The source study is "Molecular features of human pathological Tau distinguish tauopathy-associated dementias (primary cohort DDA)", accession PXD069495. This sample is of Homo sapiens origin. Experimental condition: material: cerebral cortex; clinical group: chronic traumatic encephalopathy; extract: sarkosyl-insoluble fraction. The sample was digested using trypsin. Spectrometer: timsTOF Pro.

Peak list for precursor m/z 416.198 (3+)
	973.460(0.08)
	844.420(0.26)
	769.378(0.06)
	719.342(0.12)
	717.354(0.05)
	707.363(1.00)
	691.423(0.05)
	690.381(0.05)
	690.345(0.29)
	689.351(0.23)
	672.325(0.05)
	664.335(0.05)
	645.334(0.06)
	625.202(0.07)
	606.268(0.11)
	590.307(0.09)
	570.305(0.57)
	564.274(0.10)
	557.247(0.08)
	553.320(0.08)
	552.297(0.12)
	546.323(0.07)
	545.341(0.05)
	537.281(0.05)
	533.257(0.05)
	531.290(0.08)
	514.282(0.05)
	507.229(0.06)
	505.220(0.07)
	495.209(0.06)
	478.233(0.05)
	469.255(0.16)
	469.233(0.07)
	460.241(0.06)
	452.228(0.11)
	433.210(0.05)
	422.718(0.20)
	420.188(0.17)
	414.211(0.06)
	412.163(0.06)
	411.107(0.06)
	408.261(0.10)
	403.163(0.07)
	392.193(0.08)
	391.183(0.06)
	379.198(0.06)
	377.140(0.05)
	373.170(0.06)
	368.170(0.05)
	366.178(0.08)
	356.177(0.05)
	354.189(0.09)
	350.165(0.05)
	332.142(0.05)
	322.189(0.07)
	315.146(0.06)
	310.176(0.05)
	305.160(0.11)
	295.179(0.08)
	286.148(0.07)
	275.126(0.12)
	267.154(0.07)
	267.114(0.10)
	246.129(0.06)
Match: C[Propionamide]VEHHTFFR
Posterior probability: 0.99
Lower-ranked matches: nothing close
Mods: propionamide on C1; Formula: C56H79N17O14S; Theoretical neutral mass: 1245.5713 Da; Cleavages seen: 6 of 8; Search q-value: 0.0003; Observed mass: 1245.572 Da; Order not fixed by the main ion series: C1-V2, F8-R9
Peak assignments:
322.189  y2+
469.255  y3+
570.305  y4+
707.363  y5+
354.189  y5++
844.420  y6+
422.718  y6++
973.460  y7+
403.163  b3+
305.160  y2-NH3+
452.228  y3-NH3+
552.297  y4-H2O+
689.351  y5-H2O+
690.345  y5-NH3+
478.233  y7-H2O++
246.129  a2+
275.126  int. HH
366.178  int. VEH